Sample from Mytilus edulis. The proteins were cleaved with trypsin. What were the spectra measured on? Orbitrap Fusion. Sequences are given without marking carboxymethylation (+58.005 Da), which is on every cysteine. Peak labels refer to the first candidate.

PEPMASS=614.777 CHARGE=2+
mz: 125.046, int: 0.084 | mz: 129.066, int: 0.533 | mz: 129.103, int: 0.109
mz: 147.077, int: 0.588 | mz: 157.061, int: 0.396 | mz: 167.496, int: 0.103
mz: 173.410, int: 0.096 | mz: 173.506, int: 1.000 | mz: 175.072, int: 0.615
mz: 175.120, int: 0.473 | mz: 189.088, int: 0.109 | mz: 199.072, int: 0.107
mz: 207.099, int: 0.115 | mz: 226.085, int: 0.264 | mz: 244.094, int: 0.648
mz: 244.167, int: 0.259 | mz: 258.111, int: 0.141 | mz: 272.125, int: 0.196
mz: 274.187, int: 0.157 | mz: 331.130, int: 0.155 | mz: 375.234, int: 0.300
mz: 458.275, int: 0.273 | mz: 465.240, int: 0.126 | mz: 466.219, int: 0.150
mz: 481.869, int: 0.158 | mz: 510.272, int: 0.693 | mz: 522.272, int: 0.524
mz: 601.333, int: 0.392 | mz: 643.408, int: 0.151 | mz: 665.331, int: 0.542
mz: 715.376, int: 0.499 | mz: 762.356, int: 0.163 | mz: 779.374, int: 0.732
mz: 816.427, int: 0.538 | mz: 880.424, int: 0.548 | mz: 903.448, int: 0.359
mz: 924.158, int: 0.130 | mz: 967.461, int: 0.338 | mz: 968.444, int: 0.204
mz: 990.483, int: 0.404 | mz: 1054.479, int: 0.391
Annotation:
ion	m/z
y1 +R	175.12
y2 +V	274.19
y3 +T	375.23
y4 +M[+15.9949]	522.27
y5 +E[+14.0157]	665.33
y6 +N	779.37
y7 +T	880.42
y8 +S	967.46
y9 +S	1054.48
b2 +SS	175.07
y4-CH4SO	458.28
y5-CH4SO	601.33
y6-CH4SO	715.38
y6-NH3	762.36
y7-CH4SO	816.43
y9-CH4SO	990.48
b2-H2O	157.06
b3-H2O	244.09
b4-H2O	331.13
a2	147.08
int. ST	189.09
int. NE[+14.0157]	258.11
Sequence: SSSSTNE[+14.0157]M[+15.9949]TVR (90%)
PTMs: methylation on E7 and oxidation on M8 | Chemical formula: C46H81N15O22S | Calculated monoisotopic mass: 1227.5401 Da | Backbone bonds with an ion: 9 of 10 | Stretches of unproven order: none